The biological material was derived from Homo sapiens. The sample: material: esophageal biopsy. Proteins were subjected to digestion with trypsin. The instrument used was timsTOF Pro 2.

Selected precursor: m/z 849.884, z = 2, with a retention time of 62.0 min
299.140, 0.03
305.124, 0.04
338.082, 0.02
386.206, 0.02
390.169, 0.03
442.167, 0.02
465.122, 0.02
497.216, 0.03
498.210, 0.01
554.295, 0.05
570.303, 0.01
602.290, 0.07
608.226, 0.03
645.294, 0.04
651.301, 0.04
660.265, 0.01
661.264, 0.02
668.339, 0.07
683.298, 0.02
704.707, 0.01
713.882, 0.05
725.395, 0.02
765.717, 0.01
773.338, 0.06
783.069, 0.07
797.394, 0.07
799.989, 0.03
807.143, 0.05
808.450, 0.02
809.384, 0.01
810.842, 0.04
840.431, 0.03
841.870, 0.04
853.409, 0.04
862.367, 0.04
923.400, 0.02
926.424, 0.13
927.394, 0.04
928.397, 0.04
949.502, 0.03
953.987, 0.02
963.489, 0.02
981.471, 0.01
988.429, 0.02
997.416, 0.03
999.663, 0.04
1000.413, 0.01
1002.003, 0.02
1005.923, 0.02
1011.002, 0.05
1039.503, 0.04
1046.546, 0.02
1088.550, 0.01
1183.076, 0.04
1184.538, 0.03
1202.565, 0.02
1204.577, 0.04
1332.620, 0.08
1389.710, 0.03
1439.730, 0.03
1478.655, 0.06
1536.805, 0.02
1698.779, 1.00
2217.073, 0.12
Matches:
#1 GYFEYIEEN[+0.9840]KYSR [60%]
#2 GYFEYIEENKYSR[+0.9840] [30%]
#3 something unlisted [10%]
Localization is not certain.
From protein: Heterogeneous nuclear ribonucleoprotein U (HNRNPU, Q00839)
Protein's organism: Homo sapiens
Observed mass: 1697.753 Da
Fragment annotation (best match): 926.424 = y7, 797.394 = y6, 668.339 = y5, 1478.655 = y11, 773.338 = b6, 1039.503 = y8, 651.301 = y5-NH3, 1184.538 = y9-H2O, 1202.565 = y9, 660.265 = b5